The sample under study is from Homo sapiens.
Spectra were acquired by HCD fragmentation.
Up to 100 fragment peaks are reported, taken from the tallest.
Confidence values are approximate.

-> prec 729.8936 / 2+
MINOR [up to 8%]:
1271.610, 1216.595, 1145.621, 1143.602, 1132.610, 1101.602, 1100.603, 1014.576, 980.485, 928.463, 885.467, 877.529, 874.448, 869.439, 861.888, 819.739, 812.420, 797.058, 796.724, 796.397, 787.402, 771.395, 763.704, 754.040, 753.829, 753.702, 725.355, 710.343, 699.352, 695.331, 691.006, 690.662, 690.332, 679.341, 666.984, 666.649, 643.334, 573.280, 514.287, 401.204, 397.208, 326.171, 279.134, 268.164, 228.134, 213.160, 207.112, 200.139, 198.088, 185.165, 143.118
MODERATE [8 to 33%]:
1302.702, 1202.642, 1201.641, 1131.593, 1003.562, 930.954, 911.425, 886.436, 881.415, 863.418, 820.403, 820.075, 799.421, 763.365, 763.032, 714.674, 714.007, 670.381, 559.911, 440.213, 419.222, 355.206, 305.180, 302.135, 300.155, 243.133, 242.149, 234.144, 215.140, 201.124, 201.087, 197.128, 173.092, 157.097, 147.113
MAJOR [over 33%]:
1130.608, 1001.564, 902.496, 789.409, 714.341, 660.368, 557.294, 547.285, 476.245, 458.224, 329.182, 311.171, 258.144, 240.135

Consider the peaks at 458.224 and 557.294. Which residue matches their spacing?
Between the peaks lies a gap of 99.070, matching valine (V), for which the residue mass is 99.068.

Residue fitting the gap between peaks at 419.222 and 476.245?
The peaks are 57.023 apart, matching glycine (G) with residue mass 57.021.

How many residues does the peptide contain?
The peptide has 14 residues.

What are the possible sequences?
(carb)-LTAEVLELAGNASK
Confidence: high

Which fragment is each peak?
147.113 y1, 157.097 b1, 173.092 int. TA, 185.165 int. VL-28, 201.087 int. AE, 213.160 int. VL, 215.140 int. LE-28, 234.144 y2, 240.135 b2-18, 242.149 int. LAG, 243.133 int. LE, 258.144 b2, 300.155 int. AEV, 302.135 int. TAE, 305.180 y3, 311.171 b3-18, 329.182 b3, 401.204 int. TAEV, 419.222 y4, 440.213 b4-18, 458.224 b4, 476.245 y5, 547.285 y6, 557.294 b5, 643.334 y7-17, 660.368 y7, 670.381 b6, 771.395 y8-18, 789.409 y8, 799.421 b7, 885.467 y9-17, 902.496 y9, 1001.564 y10, 1130.608 y11, 1201.641 y12, 1202.642 y12 isotope, 1302.702 y13